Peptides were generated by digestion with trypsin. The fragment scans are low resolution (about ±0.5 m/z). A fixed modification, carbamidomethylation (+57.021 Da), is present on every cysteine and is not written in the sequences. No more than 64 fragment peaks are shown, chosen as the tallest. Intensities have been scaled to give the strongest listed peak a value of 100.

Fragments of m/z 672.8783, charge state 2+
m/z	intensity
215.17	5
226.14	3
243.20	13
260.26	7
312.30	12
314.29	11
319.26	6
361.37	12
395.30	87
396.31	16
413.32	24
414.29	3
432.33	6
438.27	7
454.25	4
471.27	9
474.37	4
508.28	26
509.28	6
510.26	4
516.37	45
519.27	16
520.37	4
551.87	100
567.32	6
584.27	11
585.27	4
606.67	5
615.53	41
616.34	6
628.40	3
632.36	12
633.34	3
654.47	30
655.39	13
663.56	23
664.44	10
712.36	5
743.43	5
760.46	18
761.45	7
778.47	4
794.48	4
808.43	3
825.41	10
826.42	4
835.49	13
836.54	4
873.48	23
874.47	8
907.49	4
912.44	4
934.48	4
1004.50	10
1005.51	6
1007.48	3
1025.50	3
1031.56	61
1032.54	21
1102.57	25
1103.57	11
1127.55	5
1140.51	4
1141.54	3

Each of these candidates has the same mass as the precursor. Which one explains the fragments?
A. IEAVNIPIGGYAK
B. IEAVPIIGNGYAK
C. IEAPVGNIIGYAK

Answer C: IEAPVGNIIGYAK.

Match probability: 99%
Ion assignments:
a2 215.17
b2 243.20
b3 314.29
y4 438.27
y10++ 516.37
y11++ 551.87
b6 567.32
y7 778.47
b8 794.48
y8 835.49
y8 M+1 836.54
b9 907.49
y9 934.48
y10 1031.56
y10 M+1 1032.54
y11 1102.57
y11 M+1 1103.57
b11 1127.55